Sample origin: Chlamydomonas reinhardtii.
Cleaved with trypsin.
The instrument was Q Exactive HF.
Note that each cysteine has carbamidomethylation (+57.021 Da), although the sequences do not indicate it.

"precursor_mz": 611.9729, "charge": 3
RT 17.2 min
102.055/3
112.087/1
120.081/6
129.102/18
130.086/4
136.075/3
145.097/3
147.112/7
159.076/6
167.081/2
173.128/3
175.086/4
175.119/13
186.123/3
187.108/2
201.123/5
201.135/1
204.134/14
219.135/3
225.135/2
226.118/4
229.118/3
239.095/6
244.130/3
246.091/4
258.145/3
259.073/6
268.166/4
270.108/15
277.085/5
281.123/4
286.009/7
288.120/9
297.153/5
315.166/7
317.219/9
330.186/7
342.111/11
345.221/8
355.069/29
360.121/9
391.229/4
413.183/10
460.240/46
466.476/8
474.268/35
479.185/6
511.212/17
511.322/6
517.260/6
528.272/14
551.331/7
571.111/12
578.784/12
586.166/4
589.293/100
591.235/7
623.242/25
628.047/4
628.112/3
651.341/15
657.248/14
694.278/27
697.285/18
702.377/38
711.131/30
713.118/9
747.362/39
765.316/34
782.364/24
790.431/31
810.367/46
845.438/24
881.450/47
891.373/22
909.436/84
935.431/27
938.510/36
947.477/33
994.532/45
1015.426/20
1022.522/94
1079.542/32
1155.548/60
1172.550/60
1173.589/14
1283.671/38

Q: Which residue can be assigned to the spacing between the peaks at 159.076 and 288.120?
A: That is a gap of 129.044, so it matches glutamate (E) (residue mass 129.043).

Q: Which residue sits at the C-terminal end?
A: That is arginine (R).

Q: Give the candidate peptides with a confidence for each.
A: GTEVFKNQNNLDEAVR
Probability correct: 99%
Alternatives: none

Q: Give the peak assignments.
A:
ion	m/z
imm. E	102.055
imm. R-17	112.087
imm. F	120.081
b2	159.076
y1	175.119
b3-18	270.108
b3	288.120
y3	345.221
y4	474.268
y5	589.293
y6	702.377
y10-17	1155.548
y10	1172.550

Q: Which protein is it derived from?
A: Photosystem-II repair protein (REP27, A1YSB4), residues 65 to 80.